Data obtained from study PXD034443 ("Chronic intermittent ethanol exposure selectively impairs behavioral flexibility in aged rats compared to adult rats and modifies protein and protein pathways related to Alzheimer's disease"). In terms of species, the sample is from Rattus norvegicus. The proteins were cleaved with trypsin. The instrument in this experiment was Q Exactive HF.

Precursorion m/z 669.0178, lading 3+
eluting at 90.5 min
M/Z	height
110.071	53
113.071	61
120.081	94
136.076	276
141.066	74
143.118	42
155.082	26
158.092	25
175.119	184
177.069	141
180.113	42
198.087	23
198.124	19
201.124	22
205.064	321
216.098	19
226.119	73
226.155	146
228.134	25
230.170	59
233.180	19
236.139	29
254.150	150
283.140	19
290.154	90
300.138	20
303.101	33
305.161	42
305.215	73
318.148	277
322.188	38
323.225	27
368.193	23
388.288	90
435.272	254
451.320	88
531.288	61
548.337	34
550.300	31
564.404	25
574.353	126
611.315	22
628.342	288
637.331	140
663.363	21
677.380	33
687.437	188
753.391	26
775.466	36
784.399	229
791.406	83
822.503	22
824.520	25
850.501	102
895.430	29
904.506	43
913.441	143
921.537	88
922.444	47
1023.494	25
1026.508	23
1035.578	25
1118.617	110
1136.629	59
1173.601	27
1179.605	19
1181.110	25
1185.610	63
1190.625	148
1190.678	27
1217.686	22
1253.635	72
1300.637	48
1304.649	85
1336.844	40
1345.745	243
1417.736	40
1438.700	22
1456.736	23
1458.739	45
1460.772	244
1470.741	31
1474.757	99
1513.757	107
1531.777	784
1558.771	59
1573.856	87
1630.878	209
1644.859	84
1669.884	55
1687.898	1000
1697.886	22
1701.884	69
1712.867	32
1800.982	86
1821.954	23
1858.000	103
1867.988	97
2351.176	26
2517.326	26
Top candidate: M[+15.9949]GIGGLDK[+304.2071]EFSDIFR (99%)
Modifications: oxidation on M1 and a TMTpro tag on K8; Formula: C83[13C]7H142N20[15N]2O27S; Backbone bonds with an ion: 14 of 14; Protein match: Vesicle-fusing ATPase (Nsf, Q9QUL6); Location: 218-232; Residues the ladder does not order: none
Ion assignments: 120.081 is F immonium, 141.066 is b2-64, 158.092 is y1-17, 175.119 is y1, 177.069 is a2, 205.064 is b2, 228.134 is int(GIG), 254.150 is b3-64, 290.154 is a3, 300.138 is b3-18, 305.161 is y2-17, 305.215 is tag ion, 318.148 is b3, 322.188 is y2, 368.193 is b5-64, 435.272 is y3, 548.337 is int(DK[+304.2071]), 550.300 is y4, 637.331 is y5, 677.380 is int(DK[+304.2071]E), 784.399 is y6, 895.430 is y7-18, 913.441 is y7, 1345.745 is y8, 1460.772 is y9, 1573.856 is y10, 1630.878 is y11, 1669.884 is y12-18, 1687.898 is y12, 1800.982 is y13, 1858.000 is y14